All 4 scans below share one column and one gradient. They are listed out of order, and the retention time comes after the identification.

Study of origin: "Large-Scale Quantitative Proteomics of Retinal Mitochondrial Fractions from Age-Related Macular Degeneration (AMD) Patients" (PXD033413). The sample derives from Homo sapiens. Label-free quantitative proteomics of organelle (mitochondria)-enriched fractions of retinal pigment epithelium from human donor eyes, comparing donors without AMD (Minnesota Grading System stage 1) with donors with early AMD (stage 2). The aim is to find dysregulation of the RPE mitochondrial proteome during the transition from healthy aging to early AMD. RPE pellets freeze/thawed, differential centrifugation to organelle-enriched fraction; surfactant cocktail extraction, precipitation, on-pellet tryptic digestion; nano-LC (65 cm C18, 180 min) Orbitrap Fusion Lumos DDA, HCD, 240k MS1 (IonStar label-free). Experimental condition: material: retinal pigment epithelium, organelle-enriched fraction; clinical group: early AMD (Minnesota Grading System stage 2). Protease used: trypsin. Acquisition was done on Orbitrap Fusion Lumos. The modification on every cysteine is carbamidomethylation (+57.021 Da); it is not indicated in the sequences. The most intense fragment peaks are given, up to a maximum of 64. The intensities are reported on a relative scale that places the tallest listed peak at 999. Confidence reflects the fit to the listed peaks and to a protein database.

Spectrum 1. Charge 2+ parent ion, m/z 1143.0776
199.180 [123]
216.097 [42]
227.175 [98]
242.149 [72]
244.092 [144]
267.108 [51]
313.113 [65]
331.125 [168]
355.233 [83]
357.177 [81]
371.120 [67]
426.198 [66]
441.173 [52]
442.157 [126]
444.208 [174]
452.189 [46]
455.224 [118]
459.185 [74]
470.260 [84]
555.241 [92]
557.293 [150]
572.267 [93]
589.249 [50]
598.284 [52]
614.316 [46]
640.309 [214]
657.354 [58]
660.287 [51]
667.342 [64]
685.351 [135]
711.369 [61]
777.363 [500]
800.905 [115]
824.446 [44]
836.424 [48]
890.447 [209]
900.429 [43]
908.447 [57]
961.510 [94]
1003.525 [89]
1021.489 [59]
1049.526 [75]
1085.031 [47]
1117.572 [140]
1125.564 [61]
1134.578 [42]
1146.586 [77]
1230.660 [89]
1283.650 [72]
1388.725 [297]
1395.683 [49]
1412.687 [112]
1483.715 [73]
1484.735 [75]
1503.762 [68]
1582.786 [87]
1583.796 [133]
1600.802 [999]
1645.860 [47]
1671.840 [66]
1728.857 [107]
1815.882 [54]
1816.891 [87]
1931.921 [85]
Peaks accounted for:
455.224	y4
640.309	y6
777.363	y7
890.447	y8
1003.525	y9
1117.572	y10
1230.660	y11
1388.725	y13
1503.762	y14
1600.802	y15
800.905	y15++
1671.840	y16
836.424	y16++
1728.857	y17
1815.882	y18
908.447	y18++
227.175	b2
355.233	b3
470.260	b4
557.293	b5
614.316	b6
685.351	b7
1645.860	b16
657.354	y12-H2O++
1582.786	y15-H2O
1021.489	y20-NH3++
667.342	b7-H2O
199.180	a2
216.097	internal-SGA
242.149	internal-LQ
244.092	internal-QD
267.108	internal-HE
313.113	internal-QDS-H2O
331.125	internal-QDS
357.177	internal-LQD
444.208	internal-LQDS
452.189	internal-GQHE
598.284	internal-PDGTLN
1583.796	y15-H2O isotope
1816.891	y18 isotope
Call: LLQDSGAPDGTLNIIHGQHEAV
ID confidence: near certain, 99%
Elution time: 75.5 minutes

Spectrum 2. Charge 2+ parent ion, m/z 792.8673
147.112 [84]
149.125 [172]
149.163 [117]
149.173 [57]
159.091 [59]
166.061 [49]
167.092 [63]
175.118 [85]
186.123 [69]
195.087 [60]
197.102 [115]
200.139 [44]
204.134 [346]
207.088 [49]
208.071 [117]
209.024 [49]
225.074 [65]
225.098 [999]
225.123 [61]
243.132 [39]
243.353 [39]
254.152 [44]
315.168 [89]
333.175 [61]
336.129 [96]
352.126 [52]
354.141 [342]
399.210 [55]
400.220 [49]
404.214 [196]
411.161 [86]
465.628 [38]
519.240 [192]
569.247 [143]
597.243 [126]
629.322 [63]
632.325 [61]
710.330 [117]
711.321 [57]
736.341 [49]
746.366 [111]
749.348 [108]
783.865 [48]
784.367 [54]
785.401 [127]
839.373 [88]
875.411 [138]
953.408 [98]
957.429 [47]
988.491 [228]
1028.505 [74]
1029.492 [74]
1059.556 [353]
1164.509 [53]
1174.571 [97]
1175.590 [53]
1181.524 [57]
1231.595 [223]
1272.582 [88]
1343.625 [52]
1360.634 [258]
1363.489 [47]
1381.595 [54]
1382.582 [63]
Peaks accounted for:
147.112	y1
204.134	y2
333.175	y3
404.214	y4
519.240	y5
632.325	y6
746.366	y7
875.411	y8
988.491	y9
1174.571	y10
1231.595	y11
1360.634	y12
749.348	y13++
225.098	b2
354.141	b3
411.161	b4
597.243	b5
710.330	b6
839.373	b7
953.408	b8
1181.524	b10
1381.595	b12
186.123	y2-H2O
315.168	y3-H2O
207.088	b2-H2O
336.129	b3-H2O
197.102	a2
569.247	a5
783.865	precursor-H2O++
225.123	internal-LE-H2O
243.132	internal-LE
159.091	immonium W
784.367	precursor-H2O++ isotope
Call: SHEGWLENIDAEGK
ID confidence: near certain, 99%
Elution time: 55.8 minutes

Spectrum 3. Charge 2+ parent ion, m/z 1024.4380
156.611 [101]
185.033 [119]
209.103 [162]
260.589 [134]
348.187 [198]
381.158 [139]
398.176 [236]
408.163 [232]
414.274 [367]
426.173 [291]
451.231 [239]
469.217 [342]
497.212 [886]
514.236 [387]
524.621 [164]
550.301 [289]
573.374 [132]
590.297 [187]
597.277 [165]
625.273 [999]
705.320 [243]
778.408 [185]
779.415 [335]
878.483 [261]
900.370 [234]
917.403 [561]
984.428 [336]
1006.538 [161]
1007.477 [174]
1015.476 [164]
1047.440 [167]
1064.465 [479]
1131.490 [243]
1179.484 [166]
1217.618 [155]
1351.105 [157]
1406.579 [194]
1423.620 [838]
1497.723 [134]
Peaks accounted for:
348.187	y3
590.297	y5
705.320	y6
917.403	y8
1064.465	y9
1179.484	y10
1423.620	y12
426.173	b4
497.212	b5
625.273	b6
984.428	b9
1131.490	b10
900.370	y8-NH3
1047.440	y9-NH3
1406.579	y12-NH3
408.163	b4-H2O
469.217	a5
597.277	a6
209.103	internal-HA
Call: SNSHAQPFDFPDDNQNSK
ID confidence: near certain, 99%
Elution time: 43.8 minutes

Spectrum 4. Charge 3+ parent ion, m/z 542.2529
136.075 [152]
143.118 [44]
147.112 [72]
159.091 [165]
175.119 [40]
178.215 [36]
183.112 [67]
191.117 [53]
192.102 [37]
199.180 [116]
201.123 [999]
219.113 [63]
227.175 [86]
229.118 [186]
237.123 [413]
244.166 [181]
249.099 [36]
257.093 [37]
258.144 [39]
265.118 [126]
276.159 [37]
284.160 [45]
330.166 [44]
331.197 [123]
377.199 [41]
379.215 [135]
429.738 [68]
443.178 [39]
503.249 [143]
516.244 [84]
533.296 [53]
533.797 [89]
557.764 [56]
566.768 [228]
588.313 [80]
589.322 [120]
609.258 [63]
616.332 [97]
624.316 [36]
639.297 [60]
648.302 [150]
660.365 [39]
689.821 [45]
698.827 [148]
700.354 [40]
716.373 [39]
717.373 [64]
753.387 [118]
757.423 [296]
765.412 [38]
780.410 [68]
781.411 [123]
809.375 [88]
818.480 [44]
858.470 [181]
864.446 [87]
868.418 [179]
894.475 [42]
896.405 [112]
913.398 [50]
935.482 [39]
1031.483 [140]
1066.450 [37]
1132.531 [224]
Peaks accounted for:
147.112	y1
244.166	y2
331.197	y3
503.249	y5
616.332	y6
753.387	y7
377.199	y7++
868.418	y8
1031.483	y9
516.244	y9++
1132.531	y10
566.768	y10++
648.302	y11++
698.827	y12++
229.118	b2
330.166	b3
557.764	y10-H2O++
639.297	y11-H2O++
689.821	y12-H2O++
201.123	a2
237.123	internal-TY-CO
265.118	internal-TY
136.075	immonium Y
Call: DLTYTYDHLGDSPK
ID confidence: near certain, 99%
Elution time: 54.9 minutes